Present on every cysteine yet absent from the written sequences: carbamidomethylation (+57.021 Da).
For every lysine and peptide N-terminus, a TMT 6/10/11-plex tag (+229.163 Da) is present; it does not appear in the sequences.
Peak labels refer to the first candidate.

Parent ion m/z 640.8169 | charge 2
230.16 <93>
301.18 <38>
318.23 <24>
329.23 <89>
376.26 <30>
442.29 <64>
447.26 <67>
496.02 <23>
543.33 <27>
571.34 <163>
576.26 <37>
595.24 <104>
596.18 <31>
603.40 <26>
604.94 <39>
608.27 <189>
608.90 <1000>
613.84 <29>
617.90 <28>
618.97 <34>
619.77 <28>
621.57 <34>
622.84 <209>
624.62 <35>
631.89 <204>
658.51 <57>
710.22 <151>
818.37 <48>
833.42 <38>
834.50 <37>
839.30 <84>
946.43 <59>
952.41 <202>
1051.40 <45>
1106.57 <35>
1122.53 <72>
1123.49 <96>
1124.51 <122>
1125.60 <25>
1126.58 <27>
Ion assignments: 710.22: y(5) | 839.30: y(6) | 952.41: y(7) | 329.23: b(1) | 442.29: b(2) | 571.34: b(3) | 658.51: b(4) | 818.37: b(5) | 946.43: b(6) | 1106.57: b(7) | 301.18: a(1) | 543.33: a(3) | 631.89: parent-H2O(2+)
Candidates, best first:
1. VIESCQCR, secure, 99%
Modified residues: only the fixed ones
Calculated mass: 1279.6216 Da
Precursor error: -1.8 ppm
Intensity explained: 33%
Protein: Selenoprotein P (Selenop, P25236)
Protein positions: 344-351
Taxon: Rattus norvegicus
Order not fixed by the main ion series: none

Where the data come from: The biological source of the sample is Rattus norvegicus. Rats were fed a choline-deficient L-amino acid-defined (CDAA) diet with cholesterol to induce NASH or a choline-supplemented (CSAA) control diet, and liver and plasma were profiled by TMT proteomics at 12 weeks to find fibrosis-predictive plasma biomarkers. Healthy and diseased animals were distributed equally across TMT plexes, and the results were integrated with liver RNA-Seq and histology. Enzyme used for proteolysis: trypsin. Fragmentation by CID; spectra measured on Orbitrap Fusion Lumos. Fragment masses are of low resolution, good to about 0.5 m/z.